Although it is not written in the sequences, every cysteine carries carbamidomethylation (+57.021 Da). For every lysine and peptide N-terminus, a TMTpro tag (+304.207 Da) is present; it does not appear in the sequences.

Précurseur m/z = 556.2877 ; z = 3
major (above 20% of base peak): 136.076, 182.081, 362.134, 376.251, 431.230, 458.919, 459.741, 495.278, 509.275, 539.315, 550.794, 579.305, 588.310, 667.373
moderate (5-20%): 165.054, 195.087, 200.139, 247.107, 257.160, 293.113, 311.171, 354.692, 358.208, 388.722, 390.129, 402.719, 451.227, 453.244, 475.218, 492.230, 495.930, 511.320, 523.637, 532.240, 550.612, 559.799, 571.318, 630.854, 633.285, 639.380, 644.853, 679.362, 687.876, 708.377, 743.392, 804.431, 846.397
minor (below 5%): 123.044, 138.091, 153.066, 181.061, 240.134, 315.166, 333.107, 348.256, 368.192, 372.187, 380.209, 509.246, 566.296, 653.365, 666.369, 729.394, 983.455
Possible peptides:
1) AYQHGGVTGLS(-h2o)QY: 90%
Mods: dehydration on S11; Elemental formula: C69[13C]7H112N18[15N]2O22; Precursor mass error: -1.4 ppm; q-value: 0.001; Source protein: Regulator of nonsense transcripts 1 (UPF1, Q92900); Protein's organism: Homo sapiens; Observed mass: 1665.841 Da
Peak annotations: immonium Y (136.08), y1 (182.08), int HG (195.09), int GLS(-h2o) (240.13), y2-NH3 (293.11), int LS(-h2o)Q (311.17), int GGVT (315.17), a1 (348.26), y3-NH3 (362.13), int GLS(-h2o)Q (368.19), b1 (376.25), b4²⁺ (402.72), b5²⁺ (431.23), b6-NH3²⁺ (451.23), b6²⁺ (459.74), y4-NH3 (475.22), y10-NH3²⁺ (492.23), b7²⁺ (509.28), a2 (511.32), y5-NH3 (532.24), b2 (539.32), p-NH3³⁺ (550.61), b8-H2O²⁺ (550.79), b8²⁺ (559.80), b9-H2O²⁺ (579.31), b9²⁺ (588.31), y6-NH3 (633.29), a3 (639.38), b10²⁺ (644.85), b3 (667.37), b11²⁺ (679.36), b12²⁺ (743.39), b4 (804.43), y9-NH3 (846.40), y10-NH3 (983.46)

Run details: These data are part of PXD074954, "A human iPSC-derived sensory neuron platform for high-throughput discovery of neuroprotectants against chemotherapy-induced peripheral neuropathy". Sample organism: Homo sapiens. The peptides come from proteins digested with trypsin. Mass spectrometer Orbitrap Ascend, fragmentation HCD.